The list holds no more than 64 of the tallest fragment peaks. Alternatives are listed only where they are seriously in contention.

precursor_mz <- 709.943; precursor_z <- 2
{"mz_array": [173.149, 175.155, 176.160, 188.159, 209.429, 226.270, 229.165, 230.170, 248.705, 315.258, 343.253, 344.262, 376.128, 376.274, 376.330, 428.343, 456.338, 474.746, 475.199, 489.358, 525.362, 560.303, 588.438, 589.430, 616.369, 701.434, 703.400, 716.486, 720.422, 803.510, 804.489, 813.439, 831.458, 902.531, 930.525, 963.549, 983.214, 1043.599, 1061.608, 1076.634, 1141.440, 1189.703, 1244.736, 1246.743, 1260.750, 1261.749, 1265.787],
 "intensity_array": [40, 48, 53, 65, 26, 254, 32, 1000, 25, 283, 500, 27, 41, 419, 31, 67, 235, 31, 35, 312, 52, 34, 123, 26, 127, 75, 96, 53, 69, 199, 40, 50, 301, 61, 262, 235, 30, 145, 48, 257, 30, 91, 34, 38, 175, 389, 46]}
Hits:
#1 [TMT6plex]-LLC[Carbamidomethyl]SQVLK[TMT6plex] | confident, 99%
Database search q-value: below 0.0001; Taxon: Homo sapiens
Assignments: y(1) 376.27 | y(2) 489.36 | y(4) 716.49 | y(5) 803.51 | y(6) 963.55 | y(7) 1076.63 | b(1) 343.25 | b(2) 456.34 | b(3) 616.37 | b(4) 703.40 | b(5) 831.46 | b(6) 930.53 | b(7) 1043.60 | b(5)-H2O 813.44 | a(1) 315.26 | a(2) 428.34 | a(6) 902.53 | parent-NH3++ 701.43 | int. C[Carbamidomethyl]SQ 376.13 | int. C[Carbamidomethyl]SQV 475.20 | whole tag 230.17

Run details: Sample source (organism): Homo sapiens. Sample conditions: strain: SaOS-2; material: osteosarcoma cells; tmt mix: MST4 overexpression and empty vector control, three replicates each. Digestion enzyme: trypsin. Acquisition details: instrument Orbitrap Fusion, fragmentation HCD.